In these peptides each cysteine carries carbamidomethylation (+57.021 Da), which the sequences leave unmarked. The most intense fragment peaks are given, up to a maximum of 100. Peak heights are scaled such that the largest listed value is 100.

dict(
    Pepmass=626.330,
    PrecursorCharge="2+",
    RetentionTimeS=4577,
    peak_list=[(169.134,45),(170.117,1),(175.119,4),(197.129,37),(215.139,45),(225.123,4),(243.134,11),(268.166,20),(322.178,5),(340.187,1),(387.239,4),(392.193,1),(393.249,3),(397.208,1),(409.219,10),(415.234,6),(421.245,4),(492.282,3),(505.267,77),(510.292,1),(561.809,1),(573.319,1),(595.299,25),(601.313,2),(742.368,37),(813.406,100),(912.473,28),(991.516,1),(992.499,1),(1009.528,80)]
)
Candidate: EIPVAFWSFR - firm
Mods: none
Cleavages seen: 8 of 9
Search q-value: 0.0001
Protein match: Acetyl-CoA carboxylase ACC1 (ACC1, S8FE00)
Protein positions: 1343-1352
Organism: Toxoplasma gondii
Neutral mass: 1250.645 Da
Fragment annotation: 169.134 is PV-CO internal, 175.119 is y1, 197.129 is PV internal, 215.139 is a2, 225.123 is b2-H2O, 243.134 is b2, 268.166 is PVA internal, 322.178 is b3-H2O, 340.187 is b3, 392.193 is y3-NH3, 409.219 is y3, 415.234 is PVAF internal, 421.245 is b4-H2O, 492.282 is b5-H2O, 505.267 is y8^2+, 510.292 is b5, 561.809 is y9^2+, 595.299 is y4, 601.313 is PVAFW internal, 742.368 is y5, 813.406 is y6, 912.473 is y7, 991.516 is y8-H2O, 992.499 is y8-NH3, 1009.528 is y8

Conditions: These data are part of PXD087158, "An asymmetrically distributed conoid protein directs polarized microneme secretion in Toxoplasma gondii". The sample under study is from Toxoplasma gondii ME49. The sample: extract: streptavidin enrichment of biotinylated proteins, in-gel tryptic digest. Digestion: trypsin.